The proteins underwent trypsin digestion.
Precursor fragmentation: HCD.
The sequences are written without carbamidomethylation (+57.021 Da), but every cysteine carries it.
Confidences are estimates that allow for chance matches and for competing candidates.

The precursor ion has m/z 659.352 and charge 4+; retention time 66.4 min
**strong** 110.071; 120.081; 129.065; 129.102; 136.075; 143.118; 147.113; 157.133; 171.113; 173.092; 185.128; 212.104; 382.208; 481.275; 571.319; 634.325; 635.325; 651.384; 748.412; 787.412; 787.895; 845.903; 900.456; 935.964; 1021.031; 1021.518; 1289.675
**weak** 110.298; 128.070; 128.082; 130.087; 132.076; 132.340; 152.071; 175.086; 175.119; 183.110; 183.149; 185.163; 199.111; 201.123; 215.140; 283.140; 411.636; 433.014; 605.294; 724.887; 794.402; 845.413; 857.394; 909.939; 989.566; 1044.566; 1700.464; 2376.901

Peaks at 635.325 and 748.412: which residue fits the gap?
Measured gap 113.087 versus residue mass 113.084: a match to leucine or isoleucine (L/I).

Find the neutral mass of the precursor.
2633.379 Da [(m/z − 1.00728) × 4].

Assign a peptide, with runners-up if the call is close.
#1 PNAVVIGLAPEHFHYQLLNQAFR (99%)

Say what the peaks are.
110.071 Imm-H | 120.081 Imm-F | 136.075 Imm-Y | 143.118 int AV-CO | 157.133 int LA-CO | 171.113 int AV | 175.119 y1 | 185.128 int LA | 212.104 b2 | 283.140 b3 | 382.208 b4 | 481.275 b5 | 635.325 y5 | 651.384 b7 | 748.412 y6 | 787.412 y12++ | 900.456 y14++ | 935.964 y15++ | 989.566 y8 | 1021.031 y17++ | 1044.566 b11-NH3 | 1289.675 y10

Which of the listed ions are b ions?
b2, b3, b4, b5 and b7.

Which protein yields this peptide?
Haloacid dehalogenase-like hydrolase domain-containing protein 2 (Hdhd2, Q3UGR5, Mus musculus), residues 110 to 132.